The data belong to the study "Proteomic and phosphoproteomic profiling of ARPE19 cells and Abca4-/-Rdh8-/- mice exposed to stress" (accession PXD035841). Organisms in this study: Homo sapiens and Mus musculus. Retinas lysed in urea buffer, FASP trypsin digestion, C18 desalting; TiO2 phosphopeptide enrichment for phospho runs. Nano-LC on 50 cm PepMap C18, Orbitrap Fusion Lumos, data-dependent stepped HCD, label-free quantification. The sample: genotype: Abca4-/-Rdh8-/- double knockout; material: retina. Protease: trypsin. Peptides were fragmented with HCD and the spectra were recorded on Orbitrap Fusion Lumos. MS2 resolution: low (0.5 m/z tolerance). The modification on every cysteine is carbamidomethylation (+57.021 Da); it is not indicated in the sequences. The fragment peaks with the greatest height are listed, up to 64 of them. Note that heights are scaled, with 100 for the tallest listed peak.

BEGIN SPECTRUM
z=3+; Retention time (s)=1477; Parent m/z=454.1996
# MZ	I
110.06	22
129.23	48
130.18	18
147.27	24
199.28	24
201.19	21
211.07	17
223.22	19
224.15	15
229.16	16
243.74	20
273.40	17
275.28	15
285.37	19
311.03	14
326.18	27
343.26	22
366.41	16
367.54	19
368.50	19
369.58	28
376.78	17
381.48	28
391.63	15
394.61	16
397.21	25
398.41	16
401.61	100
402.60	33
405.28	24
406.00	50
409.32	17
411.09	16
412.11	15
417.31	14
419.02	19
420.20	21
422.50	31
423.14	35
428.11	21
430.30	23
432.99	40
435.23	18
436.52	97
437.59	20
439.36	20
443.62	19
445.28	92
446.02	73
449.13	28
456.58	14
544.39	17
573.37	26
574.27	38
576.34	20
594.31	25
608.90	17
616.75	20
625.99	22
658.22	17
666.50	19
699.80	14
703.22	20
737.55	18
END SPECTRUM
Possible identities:
- DGVEDGGSAEPAEK	very likely, 90%
Formula: C54H85N15O26
Precursor mass error: -1.5 ppm
Share of listed intensity explained: 9%
Backbone bonds with an ion: 3 of 13
From protein: Sperm-associated antigen 1 (Spag1, Q80ZX8)
Protein's organism: Mus musculus
Peak assignments:
- 129.23: y1-H2O+
- 147.27: y1+
- 366.41: y7++
- 423.14: y9++
- 573.37: y5+ or b6+